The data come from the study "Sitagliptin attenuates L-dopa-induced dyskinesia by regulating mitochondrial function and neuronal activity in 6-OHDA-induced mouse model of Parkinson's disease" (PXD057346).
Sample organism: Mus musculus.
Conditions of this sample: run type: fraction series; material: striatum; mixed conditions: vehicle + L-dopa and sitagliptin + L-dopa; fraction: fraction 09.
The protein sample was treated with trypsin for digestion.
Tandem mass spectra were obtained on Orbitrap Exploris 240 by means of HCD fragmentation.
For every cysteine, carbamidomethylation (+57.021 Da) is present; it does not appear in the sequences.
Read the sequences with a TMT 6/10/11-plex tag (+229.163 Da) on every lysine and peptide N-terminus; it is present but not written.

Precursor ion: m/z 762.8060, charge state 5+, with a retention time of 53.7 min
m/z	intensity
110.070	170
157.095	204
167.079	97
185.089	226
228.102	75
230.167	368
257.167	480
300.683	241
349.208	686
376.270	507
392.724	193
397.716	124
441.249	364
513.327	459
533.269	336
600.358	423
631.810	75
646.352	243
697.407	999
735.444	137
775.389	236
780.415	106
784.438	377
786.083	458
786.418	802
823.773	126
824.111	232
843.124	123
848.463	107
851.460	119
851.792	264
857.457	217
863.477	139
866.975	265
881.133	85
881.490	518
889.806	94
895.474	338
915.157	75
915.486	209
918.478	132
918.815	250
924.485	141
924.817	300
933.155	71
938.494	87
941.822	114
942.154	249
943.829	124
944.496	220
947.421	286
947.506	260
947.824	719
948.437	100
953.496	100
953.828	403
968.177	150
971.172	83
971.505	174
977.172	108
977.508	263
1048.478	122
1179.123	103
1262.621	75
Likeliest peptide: SSELEGDTITLKPRPSADLTNSSAPSPSHK [near certain]
Formula: C155[13C]12H276N41[15N]3O56 | Calculated monoisotopic mass: 3809.0415 Da | Precursor error: -12.6 ppm | Bond coverage: 18 of 29 | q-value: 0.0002 | Protein: Serine/threonine-protein kinase MARK2 (Mark2, Q05512) | Precursor neutral mass: 3808.994 Da
Ions assigned: y4 (697.407), b18+++ isotope (786.418), y4++ (349.208), y6 (881.490), y1 (376.270), y2++ (257.167), y2 (513.327), b18+++ (786.083), y3 (600.358), y5 (784.438), tag ion (230.167), y6++ (441.249), b21+++ (895.474), b3 (533.269), b22+++ isotope (924.817), b12++ (866.975), b24+++ isotope (977.508), b4 (646.352), y3++ (300.683), b5 (775.389), b19+++ isotope (824.111), PS internal (185.089), b20+++ (857.457), PS-CO internal (157.095), y5++ (392.724), imm(H) (110.070), b22+++ (924.485), y6-H2O (863.477), b19+++ (823.773), b8 (1048.478), b24+++ (977.172), b23+++ (953.496), PS-H2O internal (167.079), b10 (1262.621)